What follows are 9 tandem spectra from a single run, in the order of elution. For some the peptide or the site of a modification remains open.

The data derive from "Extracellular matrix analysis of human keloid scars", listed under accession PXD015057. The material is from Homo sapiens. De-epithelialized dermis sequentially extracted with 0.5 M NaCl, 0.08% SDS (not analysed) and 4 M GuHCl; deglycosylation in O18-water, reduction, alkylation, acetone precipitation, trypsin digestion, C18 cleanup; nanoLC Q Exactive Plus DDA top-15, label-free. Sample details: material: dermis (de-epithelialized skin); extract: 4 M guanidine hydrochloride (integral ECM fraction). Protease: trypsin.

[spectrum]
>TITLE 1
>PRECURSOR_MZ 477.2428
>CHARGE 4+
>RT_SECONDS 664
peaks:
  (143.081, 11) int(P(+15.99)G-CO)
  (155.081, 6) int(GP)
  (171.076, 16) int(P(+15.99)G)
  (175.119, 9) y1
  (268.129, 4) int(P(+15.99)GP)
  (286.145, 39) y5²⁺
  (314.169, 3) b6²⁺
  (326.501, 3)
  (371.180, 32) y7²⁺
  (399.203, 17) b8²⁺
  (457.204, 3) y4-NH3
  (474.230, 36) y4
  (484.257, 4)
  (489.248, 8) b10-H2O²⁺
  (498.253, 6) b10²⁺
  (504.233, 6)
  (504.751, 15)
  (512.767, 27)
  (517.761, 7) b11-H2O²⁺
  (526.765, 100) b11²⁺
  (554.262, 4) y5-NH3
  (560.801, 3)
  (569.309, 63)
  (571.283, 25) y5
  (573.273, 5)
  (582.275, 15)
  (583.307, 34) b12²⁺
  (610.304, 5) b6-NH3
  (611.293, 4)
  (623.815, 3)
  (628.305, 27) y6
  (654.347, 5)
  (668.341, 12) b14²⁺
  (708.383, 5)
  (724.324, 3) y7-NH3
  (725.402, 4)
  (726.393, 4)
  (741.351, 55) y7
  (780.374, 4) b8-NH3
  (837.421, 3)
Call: RGARGEP(+15.99)GPTGLP(+15.99)GPP(+15.99)GER
P(correct): 40%
Runners-up: something else 60%

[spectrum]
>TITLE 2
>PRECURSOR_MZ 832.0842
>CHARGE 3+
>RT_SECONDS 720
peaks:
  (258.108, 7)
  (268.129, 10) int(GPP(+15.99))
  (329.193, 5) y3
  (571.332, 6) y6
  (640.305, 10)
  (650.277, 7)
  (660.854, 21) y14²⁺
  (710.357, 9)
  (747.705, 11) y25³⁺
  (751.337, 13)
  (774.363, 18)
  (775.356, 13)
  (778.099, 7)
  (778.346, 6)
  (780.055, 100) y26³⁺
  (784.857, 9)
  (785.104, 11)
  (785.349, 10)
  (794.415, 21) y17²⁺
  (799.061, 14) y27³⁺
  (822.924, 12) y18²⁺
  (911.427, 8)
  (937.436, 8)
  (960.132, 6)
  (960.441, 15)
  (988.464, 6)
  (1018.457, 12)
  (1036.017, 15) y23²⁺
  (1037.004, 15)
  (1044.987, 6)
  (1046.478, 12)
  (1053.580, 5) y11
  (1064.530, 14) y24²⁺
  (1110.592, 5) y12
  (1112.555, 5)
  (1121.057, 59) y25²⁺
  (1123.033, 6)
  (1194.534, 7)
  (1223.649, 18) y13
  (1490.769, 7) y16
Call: VGPP(+15.99)GPSGNAGPP(+15.99)GPP(+15.99)GPAGKEGGKGPR
P(correct): 40%
Runners-up: something else 60%

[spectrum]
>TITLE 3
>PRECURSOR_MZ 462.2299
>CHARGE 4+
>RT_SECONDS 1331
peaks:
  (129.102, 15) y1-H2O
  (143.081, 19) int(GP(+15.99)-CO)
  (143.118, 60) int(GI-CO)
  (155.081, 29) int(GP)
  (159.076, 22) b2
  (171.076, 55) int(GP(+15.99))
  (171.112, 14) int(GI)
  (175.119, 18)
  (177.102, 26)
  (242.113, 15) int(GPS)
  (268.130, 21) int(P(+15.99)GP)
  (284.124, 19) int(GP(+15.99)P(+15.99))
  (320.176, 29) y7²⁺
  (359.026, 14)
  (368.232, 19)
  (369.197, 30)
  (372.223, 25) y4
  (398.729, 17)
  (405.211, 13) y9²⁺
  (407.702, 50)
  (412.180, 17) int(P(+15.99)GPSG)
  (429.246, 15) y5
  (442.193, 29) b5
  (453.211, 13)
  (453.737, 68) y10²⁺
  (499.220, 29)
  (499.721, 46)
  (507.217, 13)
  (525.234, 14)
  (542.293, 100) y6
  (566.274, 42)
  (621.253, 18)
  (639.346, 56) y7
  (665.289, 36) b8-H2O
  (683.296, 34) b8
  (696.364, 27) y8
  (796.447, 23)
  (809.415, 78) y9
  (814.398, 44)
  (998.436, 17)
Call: TGP(+15.99)P(+15.99)GPSGISGPP(+15.99)GPP(+15.99)GPAGK
P(correct): 60%
Runners-up: TGPP(+15.99)GP(+15.99)SGISGPP(+15.99)GPP(+15.99)GPAGK 10%; something else 30%

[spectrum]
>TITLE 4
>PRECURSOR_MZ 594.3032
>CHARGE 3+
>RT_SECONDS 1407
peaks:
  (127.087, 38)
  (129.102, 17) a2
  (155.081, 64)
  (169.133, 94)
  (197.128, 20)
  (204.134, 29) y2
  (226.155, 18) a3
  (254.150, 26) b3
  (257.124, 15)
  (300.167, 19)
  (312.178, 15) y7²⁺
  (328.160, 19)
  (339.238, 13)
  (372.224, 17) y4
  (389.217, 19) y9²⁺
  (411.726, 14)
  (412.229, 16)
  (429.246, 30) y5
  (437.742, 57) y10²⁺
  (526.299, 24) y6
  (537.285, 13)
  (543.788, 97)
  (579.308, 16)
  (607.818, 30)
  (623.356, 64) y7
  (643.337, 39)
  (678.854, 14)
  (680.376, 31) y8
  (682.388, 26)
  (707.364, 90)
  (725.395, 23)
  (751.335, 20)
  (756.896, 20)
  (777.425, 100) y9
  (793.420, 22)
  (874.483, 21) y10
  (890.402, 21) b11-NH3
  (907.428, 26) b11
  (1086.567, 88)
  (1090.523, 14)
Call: VGPP(+15.99)GPSGNAGPPGPPGPAGK
P(correct): 35%
Runners-up: something else 65%

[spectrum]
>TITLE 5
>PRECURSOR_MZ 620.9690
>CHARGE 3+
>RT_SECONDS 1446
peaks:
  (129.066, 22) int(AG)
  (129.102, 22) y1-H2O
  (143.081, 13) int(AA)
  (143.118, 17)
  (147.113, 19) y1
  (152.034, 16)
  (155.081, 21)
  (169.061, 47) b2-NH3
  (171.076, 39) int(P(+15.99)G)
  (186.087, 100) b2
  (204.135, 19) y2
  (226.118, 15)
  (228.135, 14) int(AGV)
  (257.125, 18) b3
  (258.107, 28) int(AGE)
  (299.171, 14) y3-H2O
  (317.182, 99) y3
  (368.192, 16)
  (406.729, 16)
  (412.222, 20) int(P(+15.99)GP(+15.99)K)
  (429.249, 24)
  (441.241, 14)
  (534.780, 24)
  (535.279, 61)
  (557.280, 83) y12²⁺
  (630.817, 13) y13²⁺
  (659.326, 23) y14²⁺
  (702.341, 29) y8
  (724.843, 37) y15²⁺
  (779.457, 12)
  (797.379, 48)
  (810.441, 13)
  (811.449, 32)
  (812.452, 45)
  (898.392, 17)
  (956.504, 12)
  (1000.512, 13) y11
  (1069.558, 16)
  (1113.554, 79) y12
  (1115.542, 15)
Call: GQAGVMGFP(+15.99)GP(+15.99)KGAAGEP(+15.99)GK
P(correct): 75%
Runners-up: something else 25%

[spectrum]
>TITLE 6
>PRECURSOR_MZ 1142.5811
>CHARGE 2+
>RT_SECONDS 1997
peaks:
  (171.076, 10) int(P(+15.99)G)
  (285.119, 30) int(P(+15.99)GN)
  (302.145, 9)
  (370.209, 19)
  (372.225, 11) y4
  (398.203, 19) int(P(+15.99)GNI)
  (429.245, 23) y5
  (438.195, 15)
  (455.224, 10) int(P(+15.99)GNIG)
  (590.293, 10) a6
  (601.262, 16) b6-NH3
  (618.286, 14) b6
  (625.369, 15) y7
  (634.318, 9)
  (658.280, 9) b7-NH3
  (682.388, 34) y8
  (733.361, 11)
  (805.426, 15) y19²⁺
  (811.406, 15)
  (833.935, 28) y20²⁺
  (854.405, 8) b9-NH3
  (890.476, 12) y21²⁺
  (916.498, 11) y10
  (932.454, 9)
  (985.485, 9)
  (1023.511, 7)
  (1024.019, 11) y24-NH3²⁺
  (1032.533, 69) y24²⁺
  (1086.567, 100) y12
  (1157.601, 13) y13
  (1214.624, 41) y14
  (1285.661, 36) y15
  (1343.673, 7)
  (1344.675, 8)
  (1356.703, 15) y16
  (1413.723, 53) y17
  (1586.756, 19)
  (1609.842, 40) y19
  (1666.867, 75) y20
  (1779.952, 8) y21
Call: GYP(+15.99)GNIGPVGAAGAP(+15.99)GPHGPVGPAGK
P(correct): 70%
Runners-up: something else 30%

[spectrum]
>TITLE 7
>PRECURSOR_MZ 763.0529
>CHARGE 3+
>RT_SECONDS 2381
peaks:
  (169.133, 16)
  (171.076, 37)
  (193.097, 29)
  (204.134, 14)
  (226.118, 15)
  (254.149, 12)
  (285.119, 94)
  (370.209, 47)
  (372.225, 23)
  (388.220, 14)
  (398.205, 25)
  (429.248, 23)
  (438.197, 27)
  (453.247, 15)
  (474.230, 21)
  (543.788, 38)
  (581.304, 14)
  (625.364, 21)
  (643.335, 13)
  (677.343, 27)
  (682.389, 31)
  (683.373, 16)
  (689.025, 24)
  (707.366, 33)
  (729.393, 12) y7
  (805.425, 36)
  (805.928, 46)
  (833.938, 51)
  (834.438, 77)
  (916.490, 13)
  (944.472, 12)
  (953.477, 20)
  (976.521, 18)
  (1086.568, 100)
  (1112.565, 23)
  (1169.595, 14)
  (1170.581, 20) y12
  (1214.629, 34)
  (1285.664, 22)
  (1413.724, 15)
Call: TGPP(+15.99)GPGGVVGPQGPTGETGPIGER
P(correct): 20%
Runners-up: TGPPGP(+15.99)GGVVGPQGPTGETGPIGER 20%; something else 60%

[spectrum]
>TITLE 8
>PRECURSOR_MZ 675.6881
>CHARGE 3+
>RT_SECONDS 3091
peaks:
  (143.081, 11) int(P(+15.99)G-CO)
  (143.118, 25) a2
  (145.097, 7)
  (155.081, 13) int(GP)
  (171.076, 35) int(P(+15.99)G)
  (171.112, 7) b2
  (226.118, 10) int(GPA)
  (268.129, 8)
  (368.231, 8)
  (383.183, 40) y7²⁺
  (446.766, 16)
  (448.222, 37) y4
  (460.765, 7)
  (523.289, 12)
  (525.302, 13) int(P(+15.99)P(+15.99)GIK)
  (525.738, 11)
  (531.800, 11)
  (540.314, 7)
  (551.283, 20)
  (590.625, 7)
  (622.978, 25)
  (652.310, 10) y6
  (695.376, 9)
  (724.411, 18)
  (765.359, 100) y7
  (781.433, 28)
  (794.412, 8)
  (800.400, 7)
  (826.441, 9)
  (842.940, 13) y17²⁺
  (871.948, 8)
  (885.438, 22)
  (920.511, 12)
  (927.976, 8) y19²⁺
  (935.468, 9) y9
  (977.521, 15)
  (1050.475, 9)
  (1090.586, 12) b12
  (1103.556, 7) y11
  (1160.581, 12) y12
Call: GLP(+15.99)GP(+15.99)P(+15.99)GIKGPAGIP(+15.99)GFP(+15.99)GMK
P(correct): 30%
Runners-up: something else 70%

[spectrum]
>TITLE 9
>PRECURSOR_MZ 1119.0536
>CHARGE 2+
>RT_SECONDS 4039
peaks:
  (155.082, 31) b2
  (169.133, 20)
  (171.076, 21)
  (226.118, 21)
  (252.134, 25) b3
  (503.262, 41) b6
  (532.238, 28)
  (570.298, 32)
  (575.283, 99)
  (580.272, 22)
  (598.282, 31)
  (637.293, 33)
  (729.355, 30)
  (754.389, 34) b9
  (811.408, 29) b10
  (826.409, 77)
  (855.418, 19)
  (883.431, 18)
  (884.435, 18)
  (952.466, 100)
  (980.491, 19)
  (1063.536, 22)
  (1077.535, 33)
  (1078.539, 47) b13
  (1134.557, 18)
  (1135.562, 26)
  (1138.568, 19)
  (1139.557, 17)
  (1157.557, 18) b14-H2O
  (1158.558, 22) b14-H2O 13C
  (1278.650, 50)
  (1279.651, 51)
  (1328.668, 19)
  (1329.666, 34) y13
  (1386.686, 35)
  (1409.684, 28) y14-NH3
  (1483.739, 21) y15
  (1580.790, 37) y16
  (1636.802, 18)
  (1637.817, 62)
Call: GPPGPPGPPGPP(+15.99)GPP(+15.99)AP(+15.99)VGP(+15.99)P(+15.99)HAR
P(correct): 10%
Runners-up: GPPGPPGPPGPP(+15.99)GP(+15.99)P(+15.99)APVGP(+15.99)P(+15.99)HAR 5%; GPPGPPGPPGPP(+15.99)GP(+15.99)P(+15.99)AP(+15.99)VGPP(+15.99)HAR 5%; GPPGPPGPPGPP(+15.99)GP(+15.99)PAP(+15.99)VGP(+15.99)P(+15.99)HAR 5%; something else 75%